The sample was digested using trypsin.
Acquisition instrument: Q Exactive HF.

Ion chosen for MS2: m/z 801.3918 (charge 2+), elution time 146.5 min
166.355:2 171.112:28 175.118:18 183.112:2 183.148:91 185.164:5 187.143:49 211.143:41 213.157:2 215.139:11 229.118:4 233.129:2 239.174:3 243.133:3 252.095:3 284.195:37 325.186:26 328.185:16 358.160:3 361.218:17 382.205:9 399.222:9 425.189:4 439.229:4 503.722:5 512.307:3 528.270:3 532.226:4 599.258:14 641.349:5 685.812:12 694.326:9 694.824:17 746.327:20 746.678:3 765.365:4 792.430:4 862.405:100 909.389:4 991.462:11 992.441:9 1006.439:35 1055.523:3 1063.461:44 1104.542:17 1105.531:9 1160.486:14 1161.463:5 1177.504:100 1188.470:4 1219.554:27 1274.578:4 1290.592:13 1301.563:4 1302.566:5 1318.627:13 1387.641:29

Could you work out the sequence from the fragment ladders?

The precursor's neutral mass is 1600.769 Da, given m/z 801.3918 and charge 2+.

Series: y; read from: C-terminus; start: water plus a proton (19.018):
y1 175.118: +156.100 = R
y3 439.229: +264.111 = possibly T + Y (order not shown)
y4 599.258: +160.029 = C(+57.02)
y5 746.327: +147.069 = F
y6 909.389: +163.062 = Y
y7 1006.439: +97.050 = P
y8 1063.461: +57.022 = G
y9 1177.504: +114.043 = N
y10 1290.592: +113.088 = L/I
y11 1387.641: +97.049 = P
Difference between MH+ and the last y ion: 214.14 = possibly L/I + T (order not shown)

Sequence with mass gaps: <gap 214.14>PLNGPYFC[Carbamidomethyl]<gap 264.111>R. L is written for L/I.

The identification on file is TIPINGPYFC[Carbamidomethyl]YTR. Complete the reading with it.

Gap 214.14 -> TI (214.132)
Gap 264.111 -> YT (264.111)
Peptide mass: 1600.771 Da (calculated).

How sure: near certain, 99%
Fragment matches:
y1	175.118
internal IP-28	183.148
a2	187.143
internal IP	211.143
b2	215.139
a3	284.195
internal PIN	325.186
internal PING	382.205
y3	439.229
y7^2	503.722
y4	599.258
y11-17^2	685.812
y11^2	694.326
y5	746.327
y6	909.389
y7	1006.439
y8	1063.461
y9-17	1160.486
y9	1177.504
y10	1290.592
y11	1387.641